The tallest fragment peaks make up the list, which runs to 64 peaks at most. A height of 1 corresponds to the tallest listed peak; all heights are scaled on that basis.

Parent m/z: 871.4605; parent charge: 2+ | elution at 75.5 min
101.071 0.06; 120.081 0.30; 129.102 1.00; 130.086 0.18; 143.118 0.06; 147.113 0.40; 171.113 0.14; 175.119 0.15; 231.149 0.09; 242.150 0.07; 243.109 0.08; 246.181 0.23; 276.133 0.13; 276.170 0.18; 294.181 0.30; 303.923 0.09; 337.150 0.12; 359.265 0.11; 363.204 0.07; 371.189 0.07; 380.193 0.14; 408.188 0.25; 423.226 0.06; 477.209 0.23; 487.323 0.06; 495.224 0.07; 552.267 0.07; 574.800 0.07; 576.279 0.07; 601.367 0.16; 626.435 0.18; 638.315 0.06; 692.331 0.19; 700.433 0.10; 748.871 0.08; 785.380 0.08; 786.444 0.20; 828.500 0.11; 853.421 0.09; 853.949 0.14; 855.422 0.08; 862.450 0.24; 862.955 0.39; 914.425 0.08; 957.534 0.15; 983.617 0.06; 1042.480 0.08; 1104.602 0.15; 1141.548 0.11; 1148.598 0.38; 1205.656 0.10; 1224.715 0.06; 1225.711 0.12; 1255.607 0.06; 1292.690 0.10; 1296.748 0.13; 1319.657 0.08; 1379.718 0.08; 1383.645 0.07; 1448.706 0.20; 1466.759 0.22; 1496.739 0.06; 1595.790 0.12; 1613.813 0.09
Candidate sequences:
1. KFSSSTFEQVNQLVK, high
Monoisotopic mass: 1740.9046 Da
Error: +1.0 ppm
Share of listed intensity explained: 59%
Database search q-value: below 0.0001
Neutral mass: 1740.906 Da
Order taken from the database: none
Annotated peaks: 129.102 -> y1-H2O; 147.113 -> y1; 862.955 -> prec-NH3(2+); 120.081 -> imm(F); 862.450 -> prec-H2O(2+); 246.181 -> y2; 1466.759 -> y13; 692.331 -> b12(2+); 130.086 -> y1-NH3; 276.170 -> b2; 601.367 -> y5; 1104.602 -> y9; 957.534 -> y8; 1595.790 -> b14; 828.500 -> y7; 359.265 -> y3; 1141.548 -> b10; 1292.690 -> y11; 1205.656 -> y10; 700.433 -> y6; 1613.813 -> y14; 1379.718 -> y12; 914.425 -> b8; 1042.480 -> b9; 748.871 -> b13(2+); 243.109 -> int(NQ); 785.380 -> b7; 363.204 -> b3; 1383.645 -> b12; 242.150 -> int(QL); 1496.739 -> b13; 101.071 -> imm(Q); 638.315 -> b6; 487.323 -> y4; 1255.607 -> b11

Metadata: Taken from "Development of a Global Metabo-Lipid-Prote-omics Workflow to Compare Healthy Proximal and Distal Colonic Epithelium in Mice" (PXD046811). Derived from Mus musculus. Recorded for this sample: genotype: wild type; health: healthy. Digestion of the proteins employed trypsin. MS instrument: Q Exactive HF-X | fragmentation: HCD.